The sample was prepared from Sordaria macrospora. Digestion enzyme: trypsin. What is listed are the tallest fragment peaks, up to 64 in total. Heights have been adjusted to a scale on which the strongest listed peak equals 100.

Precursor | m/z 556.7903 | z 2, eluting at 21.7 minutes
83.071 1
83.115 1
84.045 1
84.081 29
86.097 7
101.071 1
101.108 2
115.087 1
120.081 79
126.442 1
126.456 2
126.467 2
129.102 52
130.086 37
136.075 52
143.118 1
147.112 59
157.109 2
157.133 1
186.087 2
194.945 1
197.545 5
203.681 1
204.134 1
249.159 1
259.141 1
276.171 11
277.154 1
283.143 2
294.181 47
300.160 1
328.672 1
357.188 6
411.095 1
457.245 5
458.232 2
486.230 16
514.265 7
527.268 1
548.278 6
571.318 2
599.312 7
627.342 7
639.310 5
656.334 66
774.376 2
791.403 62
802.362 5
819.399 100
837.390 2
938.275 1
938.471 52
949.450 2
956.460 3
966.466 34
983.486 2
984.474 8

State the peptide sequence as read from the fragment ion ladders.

A precursor at m/z 556.7903 with charge 2+ means a neutral mass of 1111.566 Da.

For the y series, read from the C-terminus and start from water plus a proton (19.018):
y1 147.112: +128.094 = K
y2 294.181: +147.069 = F
y3 457.245: +163.064 = Y
y4 514.265: +57.020 = G
y5 627.342: +113.077 = L/I
y? 956.460: +329.118 = an open gap
Going from the last y ion to the whole peptide (MH+): 156.11 = R

b-ion ladder, read starting at the N-terminus, from a single proton (1.007):
b? 357.188: +356.181 = an open gap
b? 486.230: +129.042 = E
b? 599.312: +113.082 = L/I
b? 656.334: +57.022 = G
b? 819.399: +163.065 = Y
b? 966.466: +147.067 = F
Remainder from the last b ion to MH+ minus water: 128.10 = K

The complement of y 956.460 lies 200.07 from b 357.188: tentatively A + E, order unknown

Combined: R<gap 200.07>ELGYFK. These steps give only the mass of each gap. L = Leu or Ile.

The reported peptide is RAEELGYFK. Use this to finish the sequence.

AE weighs 200.080, for the gap of 200.07.
The peptide's calculated mass is 1111.566 Da.

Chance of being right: 99%
Ion assignments:
m/z 84.045: E-H2O immonium
m/z 84.081: K-NH3 immonium
m/z 86.097: L/I immonium
m/z 101.108: K immonium
m/z 120.081: F immonium
m/z 129.102: y1-H2O
m/z 130.086: y1-NH3
m/z 136.075: Y immonium
m/z 147.112: y1
m/z 276.171: y2-H2O
m/z 277.154: y2-NH3
m/z 294.181: y2
m/z 300.160: b5++
m/z 328.672: b6++
m/z 357.188: b3
m/z 457.245: y3
m/z 458.232: a4
m/z 486.230: b4
m/z 514.265: y4
m/z 548.278: precursor-NH3++
m/z 571.318: a5
m/z 599.312: b5
m/z 627.342: y5
m/z 639.310: b6-NH3
m/z 656.334: b6
m/z 791.403: a7
m/z 802.362: b7-NH3
m/z 819.399: b7
m/z 938.471: y8-H2O
m/z 949.450: b8-NH3
m/z 956.460: y8
m/z 966.466: b8